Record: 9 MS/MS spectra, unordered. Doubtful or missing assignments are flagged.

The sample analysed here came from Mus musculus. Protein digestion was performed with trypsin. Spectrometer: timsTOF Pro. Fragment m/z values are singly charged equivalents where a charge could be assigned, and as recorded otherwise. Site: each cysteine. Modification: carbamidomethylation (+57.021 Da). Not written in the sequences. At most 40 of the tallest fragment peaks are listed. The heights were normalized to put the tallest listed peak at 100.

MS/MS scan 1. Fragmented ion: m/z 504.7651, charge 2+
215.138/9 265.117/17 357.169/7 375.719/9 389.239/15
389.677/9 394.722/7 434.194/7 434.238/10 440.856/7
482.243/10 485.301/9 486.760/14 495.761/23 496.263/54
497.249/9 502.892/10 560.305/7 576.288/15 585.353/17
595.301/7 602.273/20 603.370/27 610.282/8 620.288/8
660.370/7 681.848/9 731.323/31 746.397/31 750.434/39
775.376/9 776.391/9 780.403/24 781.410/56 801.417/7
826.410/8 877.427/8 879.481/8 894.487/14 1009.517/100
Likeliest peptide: EEFK(hib)ELK 90%
Modifications: hydroxyisobutyrylation on K4 | Precursor mass error: -1.9 ppm | Backbone bonds with an ion: 4 of 6 | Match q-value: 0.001
Interpreted peaks: 389.239 (y3 +ELK), 603.370 (y4 +K(hib)), 750.434 (y5 +F), 375.719 (y5^2), 879.481 (y6 +E), 620.288 (b4), 585.353 (y4-H2O), 602.273 (b4-H2O), 731.323 (b5-H2O), 495.761 (prec-H2O^2)

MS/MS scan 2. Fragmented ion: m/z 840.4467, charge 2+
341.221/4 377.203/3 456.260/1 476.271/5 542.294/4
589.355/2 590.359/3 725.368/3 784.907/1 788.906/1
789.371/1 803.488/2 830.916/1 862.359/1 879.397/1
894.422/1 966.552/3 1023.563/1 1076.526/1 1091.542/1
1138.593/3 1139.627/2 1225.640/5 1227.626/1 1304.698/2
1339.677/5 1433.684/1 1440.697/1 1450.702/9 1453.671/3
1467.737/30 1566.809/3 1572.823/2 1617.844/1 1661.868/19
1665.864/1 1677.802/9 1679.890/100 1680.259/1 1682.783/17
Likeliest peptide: IVQNSN(deam)GYK(hib)IVTEK 40%
Interpreted peaks: 377.203 (y3 +TEK), 476.271 (y4 +V), 589.355 (y5 +I), 803.488 (y6 +K(hib)), 966.552 (y7 +Y), 1023.563 (y8 +G), 1138.593 (y9 +N(deam)), 1225.640 (y10 +S), 1339.677 (y11 +N), 1467.737 (y12 +Q), 1566.809 (y13 +V), 341.221 (b3 +IVQ), 542.294 (b5 +NS), 1091.542 (b9), 1450.702 (y12-NH3), 725.368 (y12-H2O^2), 1679.890 (prec), 590.359 (internal YK(hib)IV)

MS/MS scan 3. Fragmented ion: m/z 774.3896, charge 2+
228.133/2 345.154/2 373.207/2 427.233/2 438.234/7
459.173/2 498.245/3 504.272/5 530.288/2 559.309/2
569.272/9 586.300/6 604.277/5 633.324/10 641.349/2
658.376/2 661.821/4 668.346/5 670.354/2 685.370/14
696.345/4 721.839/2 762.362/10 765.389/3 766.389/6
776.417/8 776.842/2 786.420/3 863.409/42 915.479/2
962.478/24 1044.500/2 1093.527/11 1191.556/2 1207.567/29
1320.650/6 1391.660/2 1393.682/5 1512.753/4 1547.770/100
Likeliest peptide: GVAINMVTEEDK(hib)R 85%
Modifications: hydroxyisobutyrylation on K12 | Precursor mass error: -0.9 ppm | Backbone bonds with an ion: 9 of 12 | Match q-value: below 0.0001
Interpreted peaks: 504.272 (y3 +DK(hib)R), 633.324 (y4 +E), 762.362 (y5 +E), 863.409 (y6 +T), 962.478 (y7 +V), 1093.527 (y8 +M), 1207.567 (y9 +N), 604.277 (y9^2), 1320.650 (y10 +I), 1391.660 (y11 +A), 696.345 (y11^2), 228.133 (b3 +GVA), 586.300 (b6 +INM), 685.370 (b7 +V), 786.420 (b8 +T), 915.479 (b9 +E), 1044.500 (b10 +E), 438.234 (b5-NH3), 569.272 (b6-NH3), 668.346 (b7-NH3), 765.389 (prec-H2O^2), 1547.770 (prec)

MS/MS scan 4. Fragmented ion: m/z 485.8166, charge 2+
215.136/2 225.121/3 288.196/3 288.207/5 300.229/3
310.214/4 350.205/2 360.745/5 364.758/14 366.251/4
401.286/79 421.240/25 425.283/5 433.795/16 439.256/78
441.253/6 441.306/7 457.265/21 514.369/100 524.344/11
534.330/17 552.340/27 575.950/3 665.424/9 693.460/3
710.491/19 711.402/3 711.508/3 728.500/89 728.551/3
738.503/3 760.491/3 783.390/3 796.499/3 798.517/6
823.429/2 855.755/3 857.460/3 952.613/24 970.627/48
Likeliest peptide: EIK(hib)ILLR 90%
Modifications: hydroxyisobutyrylation on K3 | Precursor mass error: -3.7 ppm | Backbone bonds with an ion: 4 of 6 | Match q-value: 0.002
Interpreted peaks: 288.207 (y2 +LR), 401.286 (y3 +L), 514.369 (y4 +I), 728.500 (y5 +K(hib)), 364.758 (y5^2), 457.265 (b3 +EIK(hib)), 225.121 (b2-H2O), 439.256 (b3-H2O), 552.340 (b4-H2O), 665.424 (b5-H2O), 215.136 (a2), 970.627 (prec), 441.306 (internal IK(hib)I)

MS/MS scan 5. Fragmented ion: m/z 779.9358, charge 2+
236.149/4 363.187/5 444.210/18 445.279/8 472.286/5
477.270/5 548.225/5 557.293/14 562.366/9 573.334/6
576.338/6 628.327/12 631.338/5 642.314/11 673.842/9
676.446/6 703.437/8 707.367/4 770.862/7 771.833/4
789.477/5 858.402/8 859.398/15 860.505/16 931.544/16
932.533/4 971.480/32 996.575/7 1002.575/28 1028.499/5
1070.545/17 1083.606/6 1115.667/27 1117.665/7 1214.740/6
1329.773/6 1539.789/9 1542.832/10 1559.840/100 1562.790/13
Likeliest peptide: ETNVLAAAK(hib)VIDTK 85%
Modifications: hydroxyisobutyrylation on K9 | Precursor mass error: -2.8 ppm | Backbone bonds with an ion: 8 of 13 | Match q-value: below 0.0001
Interpreted peaks: 363.187 (y3 +DTK), 789.477 (y6 +K(hib)VI), 860.505 (y7 +A), 931.544 (y8 +A), 1002.575 (y9 +A), 1115.667 (y10 +L), 1214.740 (y11 +V), 444.210 (b4), 557.293 (b5 +L), 628.327 (b6 +A), 1083.606 (b10)

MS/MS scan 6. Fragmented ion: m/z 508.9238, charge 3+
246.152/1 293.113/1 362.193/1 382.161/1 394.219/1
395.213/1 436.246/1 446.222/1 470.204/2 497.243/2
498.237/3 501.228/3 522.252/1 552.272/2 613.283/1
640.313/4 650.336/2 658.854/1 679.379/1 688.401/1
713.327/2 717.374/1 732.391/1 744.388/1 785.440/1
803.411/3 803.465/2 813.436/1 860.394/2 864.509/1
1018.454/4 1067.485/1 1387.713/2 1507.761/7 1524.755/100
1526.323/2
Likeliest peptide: HAK(hib)ELFTNHDAR 35%
Interpreted peaks: 246.152 (y2 +AR), 498.237 (y4 +HD), 713.327 (y6 +TN), 860.394 (y7 +F), 552.272 (b4)

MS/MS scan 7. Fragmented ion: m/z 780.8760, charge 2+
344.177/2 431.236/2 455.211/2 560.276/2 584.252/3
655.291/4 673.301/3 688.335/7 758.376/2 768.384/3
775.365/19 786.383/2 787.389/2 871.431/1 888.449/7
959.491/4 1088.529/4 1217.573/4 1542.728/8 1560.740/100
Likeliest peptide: EK(hib)EEALSQEQQR 90%
Modifications: hydroxyisobutyrylation on K2 | Precursor mass error: -3.4 ppm | Backbone bonds with an ion: 8 of 11 | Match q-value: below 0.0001
Interpreted peaks: 431.236 (y3 +QQR), 560.276 (y4 +E), 688.335 (y5 +Q), 775.365 (y6 +S), 888.449 (y7 +L), 959.491 (y8 +A), 1088.529 (y9 +E), 1217.573 (y10 +E), 344.177 (b2 +EK(hib)), 673.301 (b5 +EEA), 786.383 (b6 +L), 871.431 (y7-NH3), 455.211 (b3-H2O), 584.252 (b4-H2O), 655.291 (b5-H2O), 1560.740 (prec)

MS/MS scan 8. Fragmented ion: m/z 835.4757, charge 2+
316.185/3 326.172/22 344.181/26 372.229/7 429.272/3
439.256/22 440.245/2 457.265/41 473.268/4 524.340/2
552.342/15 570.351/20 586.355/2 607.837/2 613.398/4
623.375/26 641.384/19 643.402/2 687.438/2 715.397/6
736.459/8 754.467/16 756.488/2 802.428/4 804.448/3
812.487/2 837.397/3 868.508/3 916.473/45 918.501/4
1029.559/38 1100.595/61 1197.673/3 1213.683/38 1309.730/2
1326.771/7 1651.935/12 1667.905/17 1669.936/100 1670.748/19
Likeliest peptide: EK(hib)IIAINSELTQPK 90%
Modifications: hydroxyisobutyrylation on K2 | Precursor mass error: +4.2 ppm | Backbone bonds with an ion: 10 of 13 | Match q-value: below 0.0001
Interpreted peaks: 372.229 (y3 +QPK), 473.268 (y4 +T), 586.355 (y5 +L), 715.397 (y6 +E), 802.428 (y7 +S), 916.473 (y8 +N), 1029.559 (y9 +I), 1100.595 (y10 +A), 1213.683 (y11 +I), 1326.771 (y12 +I), 344.181 (b2 +EK(hib)), 457.265 (b3 +I), 570.351 (b4 +I), 641.384 (b5 +A), 754.467 (b6 +I), 868.508 (b7 +N), 1197.673 (b10 +SEL), 1309.730 (y12-NH3), 326.172 (b2-H2O), 439.256 (b3-H2O), 440.245 (b3-NH3), 552.342 (b4-H2O), 623.375 (b5-H2O), 736.459 (b6-H2O), 316.185 (a2), 429.272 (a3), 1669.936 (prec)

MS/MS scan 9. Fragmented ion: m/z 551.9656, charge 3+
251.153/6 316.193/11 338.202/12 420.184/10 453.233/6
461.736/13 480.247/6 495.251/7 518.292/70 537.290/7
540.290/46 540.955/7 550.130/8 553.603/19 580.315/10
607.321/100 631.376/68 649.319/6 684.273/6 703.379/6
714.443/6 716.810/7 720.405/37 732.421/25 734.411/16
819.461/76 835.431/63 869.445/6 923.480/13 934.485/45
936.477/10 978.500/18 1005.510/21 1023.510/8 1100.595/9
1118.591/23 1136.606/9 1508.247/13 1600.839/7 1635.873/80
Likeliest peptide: LHIDQIDSTLK(hib)ER 90%
Modifications: hydroxyisobutyrylation on K11 | Precursor mass error: +1.0 ppm | Backbone bonds with an ion: 7 of 12 | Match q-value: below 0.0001
Interpreted peaks: 518.292 (y3 +K(hib)ER), 631.376 (y4 +L), 316.193 (y4^2), 732.421 (y5 +T), 819.461 (y6 +S), 934.485 (y7 +D), 251.153 (b2 +LH), 607.321 (b5 +IDQ), 720.405 (b6 +I), 835.431 (b7 +D), 461.736 (b8^2 +S), 1023.510 (b9 +T), 1136.606 (b10 +L), 703.379 (b6-NH3), 1005.510 (b9-H2O), 1118.591 (b10-H2O)